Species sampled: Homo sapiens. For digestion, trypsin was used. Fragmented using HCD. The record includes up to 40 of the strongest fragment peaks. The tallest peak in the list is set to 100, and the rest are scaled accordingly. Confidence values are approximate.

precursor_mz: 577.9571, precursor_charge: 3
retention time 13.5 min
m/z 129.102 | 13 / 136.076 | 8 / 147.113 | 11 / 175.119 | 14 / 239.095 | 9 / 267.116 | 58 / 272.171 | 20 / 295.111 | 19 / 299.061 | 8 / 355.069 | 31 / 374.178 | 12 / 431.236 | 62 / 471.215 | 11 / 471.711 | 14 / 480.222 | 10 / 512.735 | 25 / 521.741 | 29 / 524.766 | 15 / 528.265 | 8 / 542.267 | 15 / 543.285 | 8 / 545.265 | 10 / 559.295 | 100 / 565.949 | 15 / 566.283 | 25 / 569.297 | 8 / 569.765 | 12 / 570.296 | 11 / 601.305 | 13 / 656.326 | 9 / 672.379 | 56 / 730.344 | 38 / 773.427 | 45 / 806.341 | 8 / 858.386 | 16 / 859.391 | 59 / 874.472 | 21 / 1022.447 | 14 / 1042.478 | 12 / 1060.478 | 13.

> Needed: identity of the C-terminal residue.
The residue is arginine (R).

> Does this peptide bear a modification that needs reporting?
Yes. To be listed: carbamidomethylation on C6.

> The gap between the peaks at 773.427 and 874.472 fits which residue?
The gap equals 101.045 and corresponds to threonine (T), which has a residue mass of 101.048.

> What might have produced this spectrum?
VQRGEC(cam)QTTIQGQAR [confident, 99%]

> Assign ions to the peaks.
175.12	y1
431.24	y4
471.22	b8-H2O++
471.71	b8-NH3++
480.22	b8++
521.74	b9-H2O++
542.27	y5-NH3
559.30	y5
570.30	b5
672.38	y6
773.43	y7
858.39	b7
874.47	y8
1042.48	b9-H2O
1060.48	b9